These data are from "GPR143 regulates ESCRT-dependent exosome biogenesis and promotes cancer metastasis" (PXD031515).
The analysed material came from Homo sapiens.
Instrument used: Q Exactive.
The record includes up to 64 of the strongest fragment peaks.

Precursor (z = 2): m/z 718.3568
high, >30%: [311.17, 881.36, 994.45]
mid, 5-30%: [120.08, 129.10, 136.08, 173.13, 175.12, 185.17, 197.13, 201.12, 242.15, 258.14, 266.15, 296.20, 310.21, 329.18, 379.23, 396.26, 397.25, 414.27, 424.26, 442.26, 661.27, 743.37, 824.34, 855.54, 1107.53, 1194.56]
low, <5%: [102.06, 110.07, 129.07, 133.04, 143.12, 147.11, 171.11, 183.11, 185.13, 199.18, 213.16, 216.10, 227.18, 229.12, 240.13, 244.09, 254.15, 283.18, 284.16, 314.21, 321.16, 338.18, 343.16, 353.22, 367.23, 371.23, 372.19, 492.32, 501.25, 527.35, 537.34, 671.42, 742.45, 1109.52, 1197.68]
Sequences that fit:
- AGLSLLGYC(+57.02)YYR | very strong, 99%
Modified residues: carbamidomethylation on C9
Chemical formula: C66H98N16O18S
Calculated monoisotopic mass: 1434.6966 Da
Precursor mass error: +1.7 ppm
Matched intensity: 76%
Cleavages seen: 10 of 11
Residues the ladder does not order: A1-G2
Peak assignments:
y_1 +R	175.12
y_2 +Y	338.18
y_3 +Y	501.25
y_4 +C(+57.02)	661.27
y_5 +Y	824.34
y_6 +G	881.36
y_7 +L	994.45
y_8 +L	1107.53
y_9 +S	1194.56
b_2 +AG	129.07
b_3 +L	242.15
b_4 +S	329.18
b_5 +L	442.26
y_2-NH3	321.16
b_4-H2O	311.17
b_5-H2O	424.26
b_6-H2O	537.34
a_5	414.27
int. GL-CO	143.12
int. GL	171.11
int. LS-CO	173.13
int. LS-H2O	183.11
int. LL-CO	199.18
int. LS	201.12
int. LL	227.18
int. GLS-H2O	240.13
int. GLS	258.14
int. LSL-H2O	296.20
int. LSL	314.21
int. GLSL	371.23
immonium C(cam)	133.04
immonium Y	136.08